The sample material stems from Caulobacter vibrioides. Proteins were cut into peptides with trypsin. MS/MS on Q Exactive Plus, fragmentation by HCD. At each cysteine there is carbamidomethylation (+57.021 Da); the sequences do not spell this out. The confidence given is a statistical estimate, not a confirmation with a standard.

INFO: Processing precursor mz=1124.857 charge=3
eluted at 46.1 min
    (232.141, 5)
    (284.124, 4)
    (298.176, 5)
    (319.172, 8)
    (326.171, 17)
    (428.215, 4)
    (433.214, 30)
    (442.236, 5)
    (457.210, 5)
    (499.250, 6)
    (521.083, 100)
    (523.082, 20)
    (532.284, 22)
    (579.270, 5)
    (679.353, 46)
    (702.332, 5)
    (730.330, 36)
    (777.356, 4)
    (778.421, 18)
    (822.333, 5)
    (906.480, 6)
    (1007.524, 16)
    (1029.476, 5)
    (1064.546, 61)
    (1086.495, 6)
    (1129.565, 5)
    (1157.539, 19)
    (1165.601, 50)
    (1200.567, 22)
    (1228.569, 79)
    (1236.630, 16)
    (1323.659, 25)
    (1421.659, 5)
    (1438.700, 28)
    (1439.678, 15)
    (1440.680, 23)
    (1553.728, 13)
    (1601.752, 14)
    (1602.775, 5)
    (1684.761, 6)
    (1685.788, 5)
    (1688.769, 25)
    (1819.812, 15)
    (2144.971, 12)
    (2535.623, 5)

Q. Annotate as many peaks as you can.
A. y2 +GR 232.14, y3 +S 319.17, y4 +N 433.21, y5 +V 532.28, y6 +F 679.35, y7 +V 778.42, y8 +Q 906.48, y9 +T 1007.52, y10 +G 1064.55, y11 +T 1165.60, y12 +A 1236.63, y13 +S 1323.66, y14 +D 1438.70, y15 +Y 1601.75, y16 +S 1688.77, y17 +M 1819.81, y20 +PDI 2144.97, b4 442.24, b7 +CGA 730.33, b10 +PTT 1029.48, b11 +G 1086.50, b12 +A 1157.54, b12(2+) 579.27, b13 +A 1228.57, b16 +PDI 1553.73, b17 +M 1684.76, y14-17 1421.66, a7 702.33, int. APD 284.12, int. PDI 326.17, int. PTTGA 428.22, int. PDIM 457.21, int. PTTGAA 499.25

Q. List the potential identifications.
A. GREVCGAPTTGAAPDIMSYDSATGTQVFVNSGR - confident, 99%